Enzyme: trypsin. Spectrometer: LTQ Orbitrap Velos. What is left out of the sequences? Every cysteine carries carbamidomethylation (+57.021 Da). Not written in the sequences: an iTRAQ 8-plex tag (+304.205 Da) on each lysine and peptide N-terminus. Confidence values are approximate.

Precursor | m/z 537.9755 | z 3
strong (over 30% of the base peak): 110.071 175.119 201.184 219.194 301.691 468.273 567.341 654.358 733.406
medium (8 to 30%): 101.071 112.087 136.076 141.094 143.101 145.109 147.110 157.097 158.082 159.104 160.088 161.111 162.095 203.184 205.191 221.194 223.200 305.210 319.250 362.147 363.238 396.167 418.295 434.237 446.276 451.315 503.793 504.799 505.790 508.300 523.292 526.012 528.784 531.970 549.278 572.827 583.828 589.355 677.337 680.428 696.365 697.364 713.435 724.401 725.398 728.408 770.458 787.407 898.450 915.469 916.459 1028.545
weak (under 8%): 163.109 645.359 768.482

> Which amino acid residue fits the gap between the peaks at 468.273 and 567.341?
For a gap of 99.068, the match is valine (V), with residue mass 99.068.

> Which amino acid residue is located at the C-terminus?
R, that is, arginine.

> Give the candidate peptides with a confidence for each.
#1 YVLQSDRISAR, 99%

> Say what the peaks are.
* 101.071 = Q immonium
* 112.087 = R-NH3 immonium
* 136.076 = Y immonium
* 175.119 = y1
* 301.691 = y5(2+)
* 446.276 = y4
* 468.273 = b1
* 523.292 = y9(2+)
* 531.970 = precursor-H2O(3+)
* 567.341 = b2
* 572.827 = y10(2+)
* 583.828 = b7(2+)
* 680.428 = b3
* 787.407 = y7-NH3
* 915.469 = y8-NH3
* 1028.545 = y9-NH3